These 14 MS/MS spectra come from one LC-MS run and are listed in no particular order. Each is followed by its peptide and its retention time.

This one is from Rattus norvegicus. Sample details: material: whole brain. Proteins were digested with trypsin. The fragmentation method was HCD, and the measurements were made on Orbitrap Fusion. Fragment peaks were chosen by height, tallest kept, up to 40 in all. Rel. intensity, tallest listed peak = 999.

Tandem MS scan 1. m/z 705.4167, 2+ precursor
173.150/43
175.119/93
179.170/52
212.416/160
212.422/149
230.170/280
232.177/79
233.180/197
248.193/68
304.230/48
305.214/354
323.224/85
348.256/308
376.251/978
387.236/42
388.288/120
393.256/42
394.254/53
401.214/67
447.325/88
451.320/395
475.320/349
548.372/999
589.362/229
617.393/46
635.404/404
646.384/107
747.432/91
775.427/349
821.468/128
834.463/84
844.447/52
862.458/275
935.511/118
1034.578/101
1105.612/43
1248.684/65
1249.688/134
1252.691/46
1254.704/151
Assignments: 451.320 (y1 +K(tmtpro)), 548.372 (y2 +P), 635.404 (y3 +S), 821.468 (y5 +GE), 935.511 (y6 +N), 1034.578 (y7 +V), 376.251 (b1 +(tmtpro)-A), 475.320 (b2 +V), 589.362 (b3 +N), 646.384 (b4 +G), 775.427 (b5 +E), 862.458 (b6 +S), 617.393 (y3-18), 844.447 (b6-18), 348.256 (a1), 447.325 (a2), 747.432 (a5), 834.463 (a6), 305.214 (intact tag)
Interpretation: (tmtpro)-AVNGESPK(tmtpro) (confidence 99%)
Elution time: 15.0 minutes

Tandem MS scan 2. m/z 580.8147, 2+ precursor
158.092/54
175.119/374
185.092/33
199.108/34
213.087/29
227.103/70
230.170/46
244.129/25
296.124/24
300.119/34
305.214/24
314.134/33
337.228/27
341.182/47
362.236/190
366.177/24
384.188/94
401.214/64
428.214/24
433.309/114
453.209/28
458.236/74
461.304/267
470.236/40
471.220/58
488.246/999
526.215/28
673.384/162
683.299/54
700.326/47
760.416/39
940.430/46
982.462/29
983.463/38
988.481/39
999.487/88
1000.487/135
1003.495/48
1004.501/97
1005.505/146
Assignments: 175.119 (y1 +R), 401.214 (y3 +PE), 488.246 (y4 +S), 700.326 (y6 +PD), 362.236 (b1 +(tmtpro)-G), 461.304 (b2 +V), 673.384 (b4 +PD), 760.416 (b5 +S), 158.092 (y1-17), 384.188 (y3-17), 470.236 (y4-18), 471.220 (y4-17), 683.299 (y6-17), 433.309 (a2), 185.092 (int. SP), 199.108 (int. PE-28), 213.087 (int. PD), 227.103 (int. PE), 296.124 (int. SPE-18), 300.119 (int. PDS), 314.134 (int. SPE), 526.215 (int. PDSPE), 305.214 (intact tag)
Interpretation: (tmtpro)-GVPDSPER (confidence 99%)
Elution time: 12.2 minutes

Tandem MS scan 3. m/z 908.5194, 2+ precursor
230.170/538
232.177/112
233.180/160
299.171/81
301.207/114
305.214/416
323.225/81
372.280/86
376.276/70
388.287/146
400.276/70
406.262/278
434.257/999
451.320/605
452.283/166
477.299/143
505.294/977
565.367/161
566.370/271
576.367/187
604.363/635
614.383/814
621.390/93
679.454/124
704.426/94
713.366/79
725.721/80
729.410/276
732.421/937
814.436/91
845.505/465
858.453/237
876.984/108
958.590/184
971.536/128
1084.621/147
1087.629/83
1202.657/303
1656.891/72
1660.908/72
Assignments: 451.320 (y1 +K(tmtpro)), 614.383 (y2 +Y), 729.410 (y3 +D), 858.453 (y4 +E), 971.536 (y5 +L), 1084.621 (y6 +L), 434.257 (b1 +(tmtpro)-E), 505.294 (b2 +A), 604.363 (b3 +V), 732.421 (b4 +Q), 845.505 (b5 +L), 958.590 (b6 +L), 1087.629 (b7 +E), 1202.657 (b8 +D), 406.262 (a1), 477.299 (a2), 576.367 (a3), 704.426 (a4), 299.171 (int. AVQ), 305.214 (intact tag)
Interpretation: (tmtpro)-EAVQLLEDYK(tmtpro) (confidence 99%)
Elution time: 70.8 minutes

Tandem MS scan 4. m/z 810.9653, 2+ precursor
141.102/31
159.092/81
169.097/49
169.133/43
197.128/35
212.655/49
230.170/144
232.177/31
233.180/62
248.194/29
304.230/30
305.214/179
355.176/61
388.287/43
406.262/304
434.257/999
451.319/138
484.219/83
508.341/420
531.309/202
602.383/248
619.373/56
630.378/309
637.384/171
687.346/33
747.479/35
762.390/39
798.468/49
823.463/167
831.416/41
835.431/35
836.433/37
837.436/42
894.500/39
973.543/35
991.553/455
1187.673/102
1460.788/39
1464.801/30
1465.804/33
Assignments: 451.319 (y1 +K(tmtpro)), 508.341 (y2 +G), 637.384 (y3 +E), 823.463 (y4 +W), 894.500 (y5 +A), 991.553 (y6 +P), 1187.673 (y8 +PV), 434.257 (b1 +(tmtpro)-E), 531.309 (b2 +P), 630.378 (b3 +V), 798.468 (b5 +PA), 619.373 (y3-18), 973.543 (y6-18), 406.262 (a1), 602.383 (a3), 141.102 (int. PA-28), 169.097 (int. PA), 169.133 (int. PV-28), 197.128 (int. PV), 355.176 (int. PAW), 484.219 (int. PAWE), 159.092 (immonium W), 305.214 (intact tag)
Interpretation: (tmtpro)-EPVPAWEGK(tmtpro) (confidence 99%)
Elution time: 45.7 minutes

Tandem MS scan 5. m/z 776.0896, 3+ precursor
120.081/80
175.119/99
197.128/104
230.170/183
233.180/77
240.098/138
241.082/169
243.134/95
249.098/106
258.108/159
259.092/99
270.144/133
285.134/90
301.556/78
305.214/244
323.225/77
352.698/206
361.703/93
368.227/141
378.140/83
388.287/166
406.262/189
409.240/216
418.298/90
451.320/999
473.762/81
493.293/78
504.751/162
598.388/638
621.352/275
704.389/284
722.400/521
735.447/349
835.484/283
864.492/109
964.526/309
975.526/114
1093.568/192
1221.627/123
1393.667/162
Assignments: 451.320 (y1 +K(tmtpro)), 598.388 (y2 +F), 735.447 (y3 +H), 368.227 (y3^2+), 864.492 (y4 +E), 406.262 (b1 +(tmtpro)-T), 493.293 (b2 +S), 621.352 (b3 +Q), 722.400 (b4 +T), 835.484 (b5 +L), 964.526 (b6 +E), 1093.568 (b7 +E), 1221.627 (b8 +Q), 975.526 (y5-17), 704.389 (b4-18), 240.098 (int. EQ-18), 241.082 (int. EE-18), 243.134 (int. LE), 258.108 (int. EQ), 259.092 (int. EE), 285.134 (int. HF), 120.081 (immonium F), 305.214 (intact tag)
Interpretation: (tmtpro)-TSQTLEEQIQEHFK(tmtpro) (confidence 99%)
Elution time: 60.9 minutes

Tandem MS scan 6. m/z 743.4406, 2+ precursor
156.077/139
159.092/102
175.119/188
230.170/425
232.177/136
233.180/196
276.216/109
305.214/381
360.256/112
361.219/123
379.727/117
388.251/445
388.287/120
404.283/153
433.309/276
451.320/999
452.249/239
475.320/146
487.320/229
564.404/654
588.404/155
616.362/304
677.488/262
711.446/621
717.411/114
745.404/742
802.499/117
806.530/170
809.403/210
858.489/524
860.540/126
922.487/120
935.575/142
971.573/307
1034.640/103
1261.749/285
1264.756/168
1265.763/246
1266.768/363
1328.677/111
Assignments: 451.320 (y1 +K(tmtpro)), 564.404 (y2 +L), 677.488 (y3 +I), 806.530 (y4 +E), 935.575 (y5 +E), 1034.640 (y6 +V), 452.249 (b1 +(tmtpro)-M(ox)), 809.403 (b4 +VEE), 922.487 (b5 +I), 433.309 (y1-18), 487.320 (b2-64), 616.362 (b3-64), 745.404 (b4-64), 858.489 (b5-64), 971.573 (b6-64), 711.446 (precursor-64^2+), 305.214 (intact tag)
Interpretation: (tmtpro)-M(ox)VEEILK(tmtpro) (confidence 90%)
Elution time: 50.3 minutes

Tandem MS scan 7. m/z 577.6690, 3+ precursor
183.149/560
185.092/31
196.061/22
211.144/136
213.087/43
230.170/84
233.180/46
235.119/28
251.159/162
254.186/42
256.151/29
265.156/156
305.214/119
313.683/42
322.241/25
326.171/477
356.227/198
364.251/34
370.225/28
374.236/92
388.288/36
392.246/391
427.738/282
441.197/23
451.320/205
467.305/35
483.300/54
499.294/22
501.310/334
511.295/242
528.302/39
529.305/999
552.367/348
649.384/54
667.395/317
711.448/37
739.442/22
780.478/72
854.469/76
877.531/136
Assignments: 451.320 (y1 +K(tmtpro)), 552.367 (y2 +T), 667.395 (y3 +D), 780.478 (y4 +I), 877.531 (y5 +P), 392.246 (b1 +(tmtpro)-S), 529.305 (b2 +H), 265.156 (b2^2+), 313.683 (b3^2+ +P), 739.442 (b4 +L), 370.225 (b4^2+), 854.469 (b5 +D), 427.738 (b5^2+), 649.384 (y3-18), 511.295 (b2-18), 256.151 (b2-18^2+), 364.251 (a1), 501.310 (a2), 711.448 (a4), 183.149 (int. PL-28), 185.092 (int. DP-28), 211.144 (int. PL), 213.087 (int. DP), 235.119 (int. HP), 326.171 (int. PLD), 441.197 (int. DPID), 305.214 (intact tag)
Interpretation: (tmtpro)-SHPLDPIDTK(tmtpro) (confidence 99%)
Elution time: 32.6 minutes

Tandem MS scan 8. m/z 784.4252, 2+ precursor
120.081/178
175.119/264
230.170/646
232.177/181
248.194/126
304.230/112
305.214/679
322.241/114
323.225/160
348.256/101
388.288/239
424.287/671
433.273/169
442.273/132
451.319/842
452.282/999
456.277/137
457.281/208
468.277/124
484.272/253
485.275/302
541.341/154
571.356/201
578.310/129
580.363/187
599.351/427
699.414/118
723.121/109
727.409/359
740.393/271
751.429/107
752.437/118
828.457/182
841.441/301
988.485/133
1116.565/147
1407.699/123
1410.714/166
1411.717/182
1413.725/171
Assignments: 451.319 (y1 +K(tmtpro)), 580.363 (y2 +E), 740.393 (y3 +C(cam)), 841.441 (y4 +T), 1116.565 (y6 +FQ), 452.282 (b1 +(tmtpro)-F), 599.351 (b2 +F), 727.409 (b3 +Q), 828.457 (b4 +T), 988.485 (b5 +C(cam)), 424.287 (a1), 571.356 (a2), 699.414 (a3), 120.081 (immonium F), 305.214 (intact tag)
Interpretation: (tmtpro)-FFQTC(cam)EK(tmtpro) (confidence 99%)
Elution time: 46.3 minutes

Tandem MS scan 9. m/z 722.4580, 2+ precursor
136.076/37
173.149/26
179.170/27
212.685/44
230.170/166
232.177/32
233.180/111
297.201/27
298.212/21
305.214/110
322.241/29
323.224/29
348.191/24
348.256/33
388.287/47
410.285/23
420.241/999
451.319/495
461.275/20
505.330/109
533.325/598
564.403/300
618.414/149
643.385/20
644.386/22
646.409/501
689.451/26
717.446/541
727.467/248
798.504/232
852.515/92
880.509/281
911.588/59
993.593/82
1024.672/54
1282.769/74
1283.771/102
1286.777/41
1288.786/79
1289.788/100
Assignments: 451.319 (y1 +K(tmtpro)), 564.403 (y2 +I), 798.504 (y4 +FS), 911.588 (y5 +L), 1024.672 (y6 +L), 420.241 (b1 +(tmtpro)-D), 533.325 (b2 +L), 646.409 (b3 +L), 880.509 (b5 +FS), 993.593 (b6 +I), 505.330 (a2), 618.414 (a3), 852.515 (a5), 348.191 (int. LFS), 461.275 (int. LLFS), 305.214 (intact tag)
Interpretation: (tmtpro)-DLLFSIK(tmtpro) (confidence 95%)
Elution time: 74.5 minutes

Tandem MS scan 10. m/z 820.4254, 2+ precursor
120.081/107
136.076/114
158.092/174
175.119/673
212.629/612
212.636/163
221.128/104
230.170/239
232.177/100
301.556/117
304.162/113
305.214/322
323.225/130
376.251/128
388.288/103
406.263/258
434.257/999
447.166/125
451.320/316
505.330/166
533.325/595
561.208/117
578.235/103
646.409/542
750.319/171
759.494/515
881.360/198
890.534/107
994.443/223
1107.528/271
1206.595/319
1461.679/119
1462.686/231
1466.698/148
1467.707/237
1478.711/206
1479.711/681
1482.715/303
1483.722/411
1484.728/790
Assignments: 175.119 (y1 +R), 304.162 (y2 +E), 578.235 (y4 +NC(cam)), 750.319 (y6 +AT), 881.360 (y7 +M), 994.443 (y8 +I), 1107.528 (y9 +I), 1206.595 (y10 +V), 434.257 (b1 +(tmtpro)-E), 533.325 (b2 +V), 646.409 (b3 +I), 759.494 (b4 +I), 890.534 (b5 +M), 158.092 (y1-17), 447.166 (y3-17), 561.208 (y4-17), 406.263 (a1), 505.330 (a2), 305.214 (intact tag)
Interpretation: (tmtpro)-EVIIMATNC(cam)ER (confidence 99%)
Elution time: 47.2 minutes

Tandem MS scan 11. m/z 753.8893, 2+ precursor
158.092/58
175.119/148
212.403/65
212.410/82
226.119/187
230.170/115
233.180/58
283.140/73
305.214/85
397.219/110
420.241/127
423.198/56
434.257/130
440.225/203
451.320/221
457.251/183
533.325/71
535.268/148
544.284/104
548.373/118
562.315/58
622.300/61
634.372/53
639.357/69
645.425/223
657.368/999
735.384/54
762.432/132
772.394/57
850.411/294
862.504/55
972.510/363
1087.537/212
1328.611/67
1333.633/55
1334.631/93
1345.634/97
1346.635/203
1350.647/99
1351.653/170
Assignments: 175.119 (y1 +R), 457.251 (y4 +PQG), 544.284 (y5 +S), 657.368 (y6 +L), 772.394 (y7 +D), 972.510 (y9 +SL), 1087.537 (y10 +D), 420.241 (b1 +(tmtpro)-D), 535.268 (b2 +D), 622.300 (b3 +S), 735.384 (b4 +L), 850.411 (b5 +D), 158.092 (y1-17), 440.225 (y4-17), 639.357 (y6-18), 226.119 (int. PQ), 283.140 (int. PQG), 305.214 (intact tag)
Interpretation: (tmtpro)-DDSLDLSPQGR (confidence 99%)
Elution time: 31.8 minutes

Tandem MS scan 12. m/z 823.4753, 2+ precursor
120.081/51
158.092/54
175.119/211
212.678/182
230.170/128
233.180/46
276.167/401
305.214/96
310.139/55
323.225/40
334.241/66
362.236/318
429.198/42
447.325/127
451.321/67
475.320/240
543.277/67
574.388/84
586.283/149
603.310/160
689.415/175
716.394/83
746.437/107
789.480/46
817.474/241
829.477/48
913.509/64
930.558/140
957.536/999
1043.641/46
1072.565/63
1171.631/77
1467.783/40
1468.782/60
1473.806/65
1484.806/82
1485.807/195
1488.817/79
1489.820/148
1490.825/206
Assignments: 175.119 (y1 +R), 276.167 (y2 +T), 603.310 (y5 +PTE), 716.394 (y6 +L), 829.477 (y7 +I), 957.536 (y9 +GA), 1072.565 (y10 +D), 1171.631 (y11 +V), 362.236 (b1 +(tmtpro)-G), 475.320 (b2 +I), 574.388 (b3 +V), 689.415 (b4 +D), 746.437 (b5 +G), 817.474 (b6 +A), 930.558 (b7 +I), 1043.641 (b8 +L), 158.092 (y1-17), 586.283 (y5-17), 334.241 (a1), 447.325 (a2), 789.480 (a6), 429.198 (int. PTET), 305.214 (intact tag)
Interpretation: (tmtpro)-GIVDGAILPTETR (confidence 99%)
Elution time: 57.7 minutes

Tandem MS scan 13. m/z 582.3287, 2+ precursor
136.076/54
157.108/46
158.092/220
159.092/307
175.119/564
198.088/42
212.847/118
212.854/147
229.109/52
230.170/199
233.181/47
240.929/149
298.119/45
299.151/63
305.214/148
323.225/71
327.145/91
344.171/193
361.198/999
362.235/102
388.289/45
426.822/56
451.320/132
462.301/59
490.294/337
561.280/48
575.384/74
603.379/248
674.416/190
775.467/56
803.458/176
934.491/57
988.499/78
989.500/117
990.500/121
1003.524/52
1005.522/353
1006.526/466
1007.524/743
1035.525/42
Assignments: 175.119 (y1 +R), 361.198 (y2 +W), 561.280 (y4 +AE), 362.235 (b1 +(tmtpro)-G), 490.294 (b2 +Q), 603.379 (b3 +L), 674.416 (b4 +A), 803.458 (b5 +E), 157.108 (y1-18), 158.092 (y1-17), 344.171 (y2-17), 462.301 (a2), 575.384 (a3), 775.467 (a5), 159.092 (immonium W), 305.214 (intact tag)
Interpretation: (tmtpro)-GQLAEWR (confidence 99%)
Elution time: 31.3 minutes

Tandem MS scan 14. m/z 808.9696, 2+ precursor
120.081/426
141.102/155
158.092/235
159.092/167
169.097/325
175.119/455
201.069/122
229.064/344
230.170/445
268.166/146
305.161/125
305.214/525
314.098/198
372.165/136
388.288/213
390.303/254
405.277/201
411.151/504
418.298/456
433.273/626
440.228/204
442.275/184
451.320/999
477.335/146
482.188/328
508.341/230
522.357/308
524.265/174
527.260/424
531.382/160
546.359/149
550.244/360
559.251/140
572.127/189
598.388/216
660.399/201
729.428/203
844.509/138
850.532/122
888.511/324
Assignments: 451.320 (y1 +K(tmtpro)), 598.388 (y2 +F), 729.428 (y3 +M), 433.273 (b1 +(tmtpro)-Q), 546.359 (b2 +L), 660.399 (b3 +N), 888.511 (b5 +LD), 405.277 (a1), 120.081 (immonium F), 305.214 (intact tag)
Interpretation: (tmtpro)-QLNLDMFK(tmtpro) (confidence 99%)
Elution time: 73.1 minutes